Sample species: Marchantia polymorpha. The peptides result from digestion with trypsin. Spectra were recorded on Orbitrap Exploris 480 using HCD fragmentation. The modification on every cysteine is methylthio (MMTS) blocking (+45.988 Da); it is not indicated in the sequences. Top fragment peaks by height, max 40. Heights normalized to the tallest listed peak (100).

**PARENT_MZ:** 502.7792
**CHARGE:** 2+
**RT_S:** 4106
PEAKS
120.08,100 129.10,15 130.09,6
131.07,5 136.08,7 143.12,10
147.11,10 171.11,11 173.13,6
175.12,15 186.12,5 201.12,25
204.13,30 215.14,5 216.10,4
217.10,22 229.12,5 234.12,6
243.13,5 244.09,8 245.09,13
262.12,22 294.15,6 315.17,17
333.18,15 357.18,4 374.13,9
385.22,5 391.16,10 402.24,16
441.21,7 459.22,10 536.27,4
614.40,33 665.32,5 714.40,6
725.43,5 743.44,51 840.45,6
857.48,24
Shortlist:
* FNEIVNLR (98%)
Mods: none; Elemental formula: C45H73N13O13; Calculated mass: 1003.5451 Da; Mass error: -1.2 ppm; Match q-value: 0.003; Neutral mass: 1003.544 Da; Order not shown by the fragments: I4-V5, N6-L7
Peaks accounted for:
* 120.08 = imm(F)
* 743.44 = y6
* 614.40 = y5
* 857.48 = y7
* 262.12 = b2
* 402.24 = y3
* 175.12 = y1
* 245.09 = b2-NH3
* 391.16 = b3
* 374.13 = b3-NH3
* 244.09 = int NE
* 234.12 = a2
* 840.45 = y7-NH3
* 725.43 = y6-H2O
* 243.13 = int EI
* 385.22 = y3-NH3
* 215.14 = int EI-CO
* 357.18 = int NEI
* 216.10 = int NE-CO